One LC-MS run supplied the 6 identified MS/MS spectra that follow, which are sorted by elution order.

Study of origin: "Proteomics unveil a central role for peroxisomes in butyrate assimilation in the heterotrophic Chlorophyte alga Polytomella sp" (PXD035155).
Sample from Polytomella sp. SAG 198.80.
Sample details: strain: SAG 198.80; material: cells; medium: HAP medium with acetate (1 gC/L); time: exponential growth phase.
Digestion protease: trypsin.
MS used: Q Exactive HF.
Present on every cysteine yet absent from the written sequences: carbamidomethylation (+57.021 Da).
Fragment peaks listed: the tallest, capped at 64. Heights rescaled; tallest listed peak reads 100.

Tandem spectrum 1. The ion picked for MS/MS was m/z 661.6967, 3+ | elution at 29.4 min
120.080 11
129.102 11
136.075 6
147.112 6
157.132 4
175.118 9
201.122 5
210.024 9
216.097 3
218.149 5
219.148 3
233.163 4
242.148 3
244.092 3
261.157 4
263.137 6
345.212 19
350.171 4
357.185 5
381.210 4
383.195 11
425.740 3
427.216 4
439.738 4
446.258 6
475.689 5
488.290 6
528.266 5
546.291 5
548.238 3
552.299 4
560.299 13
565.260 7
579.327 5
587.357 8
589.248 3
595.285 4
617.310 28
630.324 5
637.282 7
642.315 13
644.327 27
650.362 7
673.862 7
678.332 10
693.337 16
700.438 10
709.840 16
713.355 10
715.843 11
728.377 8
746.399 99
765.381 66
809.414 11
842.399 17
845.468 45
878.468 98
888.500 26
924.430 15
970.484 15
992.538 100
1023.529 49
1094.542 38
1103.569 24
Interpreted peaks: y(9) = 992.538 | y(7) = 746.399 | b(8) = 878.468 | b(7) = 765.381 | y(8) = 845.468 | y(3) = 345.212 | y(5) = 560.299 | imm. F = 120.080 | b(7)(2+) = 383.195 | y(1)-18 = 129.102 | b(6) = 650.362 | y(1) = 147.112 | y(4) = 446.258 | b(5) = 579.327 | internal IF-28 = 233.163 | internal IF = 261.157 | b(8)(2+) = 439.738 | internal NT = 216.097
Possible peptides:
- KHLAEADIIFVSVNTPTK | confident, 99%
Mods: none; Calculated mass: 1982.0837 Da

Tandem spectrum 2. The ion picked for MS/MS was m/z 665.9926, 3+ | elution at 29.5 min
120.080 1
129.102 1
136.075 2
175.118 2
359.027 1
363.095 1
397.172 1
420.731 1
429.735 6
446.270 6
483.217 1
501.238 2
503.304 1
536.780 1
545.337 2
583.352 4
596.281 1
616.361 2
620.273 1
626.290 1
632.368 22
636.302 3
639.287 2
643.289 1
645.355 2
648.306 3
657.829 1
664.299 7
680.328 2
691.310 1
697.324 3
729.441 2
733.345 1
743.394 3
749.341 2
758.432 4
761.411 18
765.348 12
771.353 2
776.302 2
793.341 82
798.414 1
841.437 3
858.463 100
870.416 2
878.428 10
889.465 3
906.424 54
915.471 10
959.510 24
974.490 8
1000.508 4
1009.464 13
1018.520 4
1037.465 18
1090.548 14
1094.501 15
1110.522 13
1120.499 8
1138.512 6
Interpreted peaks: y(8) = 858.463 | b(6) = 793.341 | b(7) = 906.424 | y(9) = 959.510 | y(6) = 632.368 | b(8) = 1037.465 | y(7) = 761.411 | y(10) = 1090.548 | a(8) = 1009.464 | a(9) = 1110.522 | a(6) = 765.348 | a(7) = 878.428 | b(9)-18 = 1120.499 | b(5) = 664.299 | y(4) = 446.270 | y(8)(2+) = 429.735 | b(9) = 1138.512 | y(8)-17 = 841.437 | y(7)-18 = 743.394 | a(5) = 636.302 | b(4) = 501.238 | y(5) = 545.337 | y(1) = 175.118 | imm. Y = 136.075 | y(12)-18(2+) = 657.829 | b(6)(2+) = 397.172 | y(8)-18(2+) = 420.731
Possible peptides:
- NRETYEIMTPESVGLTR | confident, 99%
Mods: none; Calculated mass: 1994.9731 Da

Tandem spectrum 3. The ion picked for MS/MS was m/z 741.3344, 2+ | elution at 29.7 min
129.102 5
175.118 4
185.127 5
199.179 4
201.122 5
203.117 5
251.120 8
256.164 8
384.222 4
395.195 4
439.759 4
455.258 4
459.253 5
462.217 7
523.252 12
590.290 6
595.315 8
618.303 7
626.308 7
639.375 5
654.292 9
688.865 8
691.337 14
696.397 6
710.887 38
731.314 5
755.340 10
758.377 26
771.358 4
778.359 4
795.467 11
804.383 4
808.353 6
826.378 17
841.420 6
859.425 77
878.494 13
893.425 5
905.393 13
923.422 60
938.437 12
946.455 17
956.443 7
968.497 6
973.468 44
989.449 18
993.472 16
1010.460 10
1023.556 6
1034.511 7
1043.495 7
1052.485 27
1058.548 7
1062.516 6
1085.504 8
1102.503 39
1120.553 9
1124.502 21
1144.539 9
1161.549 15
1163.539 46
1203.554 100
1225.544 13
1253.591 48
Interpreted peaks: y(10) = 1203.554 | y(7) = 859.425 | y(8) = 973.468 | y(9) = 1102.503 | y(6) = 758.377 | a(2) = 251.120 | y(5) = 595.315 | y(8)-17 = 956.443 | y(7)-18 = 841.420 | y(1) = 175.118
Possible peptides:
- FMTENTYSSFVR | confident, 99%
Mods: none; Calculated mass: 1480.6657 Da

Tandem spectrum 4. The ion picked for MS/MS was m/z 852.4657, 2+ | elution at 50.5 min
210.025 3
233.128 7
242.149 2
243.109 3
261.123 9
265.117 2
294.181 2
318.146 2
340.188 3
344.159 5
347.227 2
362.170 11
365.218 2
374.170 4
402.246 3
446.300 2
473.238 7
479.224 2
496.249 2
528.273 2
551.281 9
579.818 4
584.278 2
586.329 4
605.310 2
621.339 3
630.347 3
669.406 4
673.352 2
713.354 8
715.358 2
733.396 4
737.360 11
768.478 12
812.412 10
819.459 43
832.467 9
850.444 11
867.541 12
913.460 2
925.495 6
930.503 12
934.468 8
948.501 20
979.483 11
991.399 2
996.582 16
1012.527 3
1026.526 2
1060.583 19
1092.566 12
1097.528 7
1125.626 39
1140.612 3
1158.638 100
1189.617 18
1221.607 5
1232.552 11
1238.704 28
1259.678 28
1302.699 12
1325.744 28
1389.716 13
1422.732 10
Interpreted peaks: y(10) = 1158.638 | y(7) = 819.459 | y(11) = 1259.678 | y(8) = 948.501 | y(8)-18 = 930.503 | internal PYT = 362.170 | y(12) = 1422.732 | internal PFEV = 473.238 | internal PYT-18 = 344.159 | y(10)(2+) = 579.818 | internal EPF = 374.170 | y(10)-18 = 1140.612 | y(11)-18(2+) = 621.339 | internal PIE = 340.188 | y(11)(2+) = 630.347 | y(3) = 347.227 | internal PFEVLS = 673.352 | y(4) = 446.300 | b(5)-18 = 528.273
Possible peptides:
- LAPYTPIEPFEVLSK | confident, 99%
Mods: none; Calculated mass: 1702.9182 Da
Likely co-fragmented peptide: AGNASLEEVVM[+15.9949]AINLR, 2+, precursor 851.94. Ions: b(3) = 243.109 | y(3) = 402.246 | y(6) = 733.396 | y(7) = 832.467 | y(9) = 1060.583 | y(10) = 1189.617 | y(11) = 1302.699

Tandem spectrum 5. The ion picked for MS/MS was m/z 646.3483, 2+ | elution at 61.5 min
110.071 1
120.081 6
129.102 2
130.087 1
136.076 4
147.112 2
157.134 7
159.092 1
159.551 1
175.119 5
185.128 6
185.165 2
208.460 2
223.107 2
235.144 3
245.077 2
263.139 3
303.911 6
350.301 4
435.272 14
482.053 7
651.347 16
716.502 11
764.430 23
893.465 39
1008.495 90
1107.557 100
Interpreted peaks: y(9) = 1107.557 | y(8) = 1008.495 | y(7) = 893.465 | y(6) = 764.430 | y(5) = 651.347 | y(3) = 435.272 | a(2) = 157.134 | imm. F = 120.081 | b(2) = 185.128 | y(1) = 175.119 | internal DE = 245.077
Possible peptides:
- ALVDELTDLFR | confident, 99%
Mods: none; Calculated mass: 1290.6820 Da

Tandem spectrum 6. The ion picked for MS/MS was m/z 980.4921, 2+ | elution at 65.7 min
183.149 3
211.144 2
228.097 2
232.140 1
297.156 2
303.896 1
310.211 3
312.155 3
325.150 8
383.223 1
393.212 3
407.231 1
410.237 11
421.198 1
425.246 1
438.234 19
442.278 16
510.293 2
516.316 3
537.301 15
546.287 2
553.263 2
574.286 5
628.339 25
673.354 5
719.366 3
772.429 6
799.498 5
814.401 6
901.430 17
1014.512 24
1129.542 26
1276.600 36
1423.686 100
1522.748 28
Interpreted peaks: y(13) = 1423.686 | y(12) = 1276.600 | y(14) = 1522.748 | y(11) = 1129.542 | y(6) = 628.339 | y(10) = 1014.512 | b(4) = 438.234 | y(9) = 901.430 | y(4) = 442.278 | b(5) = 537.301 | a(4) = 410.237 | b(3) = 325.150 | y(8) = 814.401 | internal PIV = 310.211 | internal PI-28 = 183.149 | internal PI = 211.144 | b(2) = 228.097 | a(3) = 297.156 | y(4)-17 = 425.246 | y(2) = 232.140
Possible peptides:
- [+42.0106]-ANPIVFFDISADGEPLGR | confident, 99%
Mods: acetylation on the N-terminus; Calculated mass: 1958.9738 Da